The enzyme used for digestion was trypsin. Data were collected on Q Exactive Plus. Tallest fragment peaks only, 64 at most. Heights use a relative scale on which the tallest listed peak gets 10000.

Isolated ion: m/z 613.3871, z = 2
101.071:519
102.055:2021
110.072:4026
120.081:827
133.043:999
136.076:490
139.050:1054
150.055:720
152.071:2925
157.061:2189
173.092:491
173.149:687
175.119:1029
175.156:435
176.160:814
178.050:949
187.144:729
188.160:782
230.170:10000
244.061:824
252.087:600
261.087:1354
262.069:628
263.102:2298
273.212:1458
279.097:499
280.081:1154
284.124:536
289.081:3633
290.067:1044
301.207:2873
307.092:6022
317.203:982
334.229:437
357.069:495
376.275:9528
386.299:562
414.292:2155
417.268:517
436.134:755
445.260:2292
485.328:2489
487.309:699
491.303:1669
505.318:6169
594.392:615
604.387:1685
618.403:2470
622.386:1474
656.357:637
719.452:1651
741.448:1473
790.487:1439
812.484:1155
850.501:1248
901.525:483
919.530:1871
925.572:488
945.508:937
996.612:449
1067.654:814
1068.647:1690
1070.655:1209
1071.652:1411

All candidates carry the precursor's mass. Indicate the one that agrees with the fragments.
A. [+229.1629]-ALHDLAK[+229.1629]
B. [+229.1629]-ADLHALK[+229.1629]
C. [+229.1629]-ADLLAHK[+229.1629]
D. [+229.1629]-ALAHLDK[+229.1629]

Candidate D, [+229.1629]-ALAHLDK[+229.1629].

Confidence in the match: 0.99
Peak annotations:
376.275  y1
491.303  y2
604.387  y3
741.448  y4
812.484  y5
925.572  y6
301.207  b1
414.292  b2
485.328  b3
622.386  b4
850.501  b6
273.212  a1
386.299  a2
594.392  a4
110.072  imm H
230.170  tag ion